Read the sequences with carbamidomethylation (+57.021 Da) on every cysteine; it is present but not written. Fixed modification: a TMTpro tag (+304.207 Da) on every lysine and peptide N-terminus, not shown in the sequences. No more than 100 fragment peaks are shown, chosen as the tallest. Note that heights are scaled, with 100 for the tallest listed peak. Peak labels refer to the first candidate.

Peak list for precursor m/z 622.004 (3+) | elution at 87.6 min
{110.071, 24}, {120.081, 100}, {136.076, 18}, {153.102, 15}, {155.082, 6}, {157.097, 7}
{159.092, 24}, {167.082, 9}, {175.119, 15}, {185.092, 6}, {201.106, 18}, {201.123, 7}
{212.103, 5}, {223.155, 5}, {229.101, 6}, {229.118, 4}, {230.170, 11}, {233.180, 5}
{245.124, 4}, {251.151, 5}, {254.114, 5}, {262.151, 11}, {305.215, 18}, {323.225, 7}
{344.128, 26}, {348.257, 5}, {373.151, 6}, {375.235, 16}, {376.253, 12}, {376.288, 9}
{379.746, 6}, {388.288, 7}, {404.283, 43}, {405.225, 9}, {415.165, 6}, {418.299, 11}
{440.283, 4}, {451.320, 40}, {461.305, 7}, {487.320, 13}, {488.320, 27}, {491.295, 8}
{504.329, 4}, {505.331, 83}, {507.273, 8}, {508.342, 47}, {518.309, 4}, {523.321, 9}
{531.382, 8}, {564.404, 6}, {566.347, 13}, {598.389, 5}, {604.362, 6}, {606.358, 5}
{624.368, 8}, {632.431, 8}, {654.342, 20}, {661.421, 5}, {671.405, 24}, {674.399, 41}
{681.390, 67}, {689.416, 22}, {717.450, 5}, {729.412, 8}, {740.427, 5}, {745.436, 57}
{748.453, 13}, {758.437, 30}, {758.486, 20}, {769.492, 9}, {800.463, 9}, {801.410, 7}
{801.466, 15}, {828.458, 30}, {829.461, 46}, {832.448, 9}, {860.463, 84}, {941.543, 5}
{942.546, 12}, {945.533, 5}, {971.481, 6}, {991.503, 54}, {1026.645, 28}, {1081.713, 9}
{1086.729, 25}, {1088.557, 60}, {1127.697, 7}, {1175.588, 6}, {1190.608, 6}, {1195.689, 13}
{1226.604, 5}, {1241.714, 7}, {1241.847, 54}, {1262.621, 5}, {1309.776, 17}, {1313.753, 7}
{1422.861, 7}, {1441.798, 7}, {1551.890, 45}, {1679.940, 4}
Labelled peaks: y1 +R at 175.119, y2 +S at 262.151, y3 +L at 375.235, y4 +I at 488.320, y5 +W at 674.399, y6 +A at 745.436, y7 +D at 860.463, y8 +M at 991.503, y9 +P at 1088.557, y10 +S at 1175.588, y11 +S at 1262.621, b1 +V at 404.283, b2 +T at 505.331, b4 +PS at 689.416, b9 at 1190.608, y2-NH3 at 245.124, b2-H2O at 487.320, b4-H2O at 671.405, b5-H2O at 758.437, a1 at 376.288, a4 at 661.421, internal PMD at 344.128, internal DAW at 373.151, internal PMDA at 415.165, imm. W at 159.092, whole tag at 305.215
What it could be:
  VTPSSPMDAWILSR, 99%
Modifications: only the fixed ones; Monoisotopic mass: 1862.9885 Da; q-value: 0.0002; Taxon: Rattus norvegicus
Looks chimeric with: AFTGFIVEADTPGIHIGK (4+, m/z 621.11): y1 at 451.320, y2 at 508.342, b2 at 523.321, b3 at 624.368, b4 at 681.390, y4 at 758.486, b5 at 828.458, b6 at 941.543, y9 at 1241.714, y11 at 1441.798

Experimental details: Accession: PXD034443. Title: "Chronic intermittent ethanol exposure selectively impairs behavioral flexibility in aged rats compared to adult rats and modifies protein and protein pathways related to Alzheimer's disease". Species of origin: Rattus norvegicus. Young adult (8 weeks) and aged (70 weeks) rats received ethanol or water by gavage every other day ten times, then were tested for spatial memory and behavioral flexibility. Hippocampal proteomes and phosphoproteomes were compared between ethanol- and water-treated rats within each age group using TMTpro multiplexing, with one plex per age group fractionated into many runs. Recorded for this sample: material: hippocampus; time: young adult (8 weeks old at start); tmt mix: ethanol gavage and water gavage rats; fraction: 11. Proteolysis: trypsin. The instrument in this experiment was Q Exactive HF.